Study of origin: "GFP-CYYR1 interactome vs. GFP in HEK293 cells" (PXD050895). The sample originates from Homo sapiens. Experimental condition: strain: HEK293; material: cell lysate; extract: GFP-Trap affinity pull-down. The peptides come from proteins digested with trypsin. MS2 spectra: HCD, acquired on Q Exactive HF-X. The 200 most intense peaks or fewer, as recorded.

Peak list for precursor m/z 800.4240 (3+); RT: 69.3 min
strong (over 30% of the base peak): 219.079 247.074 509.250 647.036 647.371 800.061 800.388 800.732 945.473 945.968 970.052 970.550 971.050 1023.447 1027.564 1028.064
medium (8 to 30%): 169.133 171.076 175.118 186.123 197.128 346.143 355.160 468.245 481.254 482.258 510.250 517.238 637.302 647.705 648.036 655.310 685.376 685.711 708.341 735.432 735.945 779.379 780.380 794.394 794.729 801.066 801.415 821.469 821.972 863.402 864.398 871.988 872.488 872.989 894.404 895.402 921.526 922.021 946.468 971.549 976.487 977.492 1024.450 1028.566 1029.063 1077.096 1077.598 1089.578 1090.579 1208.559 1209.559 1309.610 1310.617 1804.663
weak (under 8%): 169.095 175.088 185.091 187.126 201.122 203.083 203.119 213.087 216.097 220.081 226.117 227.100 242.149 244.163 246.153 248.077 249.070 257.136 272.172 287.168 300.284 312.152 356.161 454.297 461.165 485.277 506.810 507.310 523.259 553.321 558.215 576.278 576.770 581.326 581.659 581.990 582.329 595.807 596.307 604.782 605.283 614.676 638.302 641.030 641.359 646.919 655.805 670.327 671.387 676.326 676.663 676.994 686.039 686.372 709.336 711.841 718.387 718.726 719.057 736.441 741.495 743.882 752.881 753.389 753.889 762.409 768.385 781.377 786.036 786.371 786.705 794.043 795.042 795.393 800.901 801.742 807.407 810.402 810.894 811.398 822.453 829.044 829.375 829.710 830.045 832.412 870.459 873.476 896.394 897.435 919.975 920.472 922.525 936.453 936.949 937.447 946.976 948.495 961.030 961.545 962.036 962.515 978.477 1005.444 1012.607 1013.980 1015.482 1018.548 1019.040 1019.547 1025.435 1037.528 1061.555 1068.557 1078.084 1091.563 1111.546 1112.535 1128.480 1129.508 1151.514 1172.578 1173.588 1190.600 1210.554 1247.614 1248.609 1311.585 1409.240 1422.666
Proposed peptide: DMVDPVTGDKLTDRDIIVLQR
Estimated confidence: almost certain
Mods: none
Molecular formula: C102H175N29O35S
Precursor error: -1.0 ppm
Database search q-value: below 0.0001
Stretches of unproven order: D1-M2, G8-D9, L11-D13, R14-D15, I16-Q20
Ion assignments:
175.12  y1+
741.50  y6+
1012.61  y8+
506.81  y8++
671.39  y11++
735.43  y12++
821.47  y14++
871.99  y15++
921.53  y16++
970.05  y17++
1027.56  y18++
685.38  y18+++
1077.10  y19++
247.07  b2+
346.14  b3+
461.17  b4+
558.22  b5+
961.03  y17-H2O++
961.55  y17-NH3++
1018.55  y18-H2O++
1019.04  y18-NH3++
219.08  a2+
312.15  int VDP
454.30  int IVLQ
220.08  a2+ isotope
248.08  b2+ isotope
507.31  y8++ isotope
685.71  y18+++ isotope
821.97  y14++ isotope
872.49  y15++ isotope
872.99  y15++ 2nd isotope
922.02  y16++ isotope
922.53  y16++ 2nd isotope
970.55  y17++ isotope
971.05  y17++ 2nd isotope
971.55  y17++ 3rd isotope
1019.55  y18-NH3++ isotope
1028.06  y18++ isotope
1028.57  y18++ 2nd isotope
1029.06  y18++ 3rd isotope
1077.60  y19++ isotope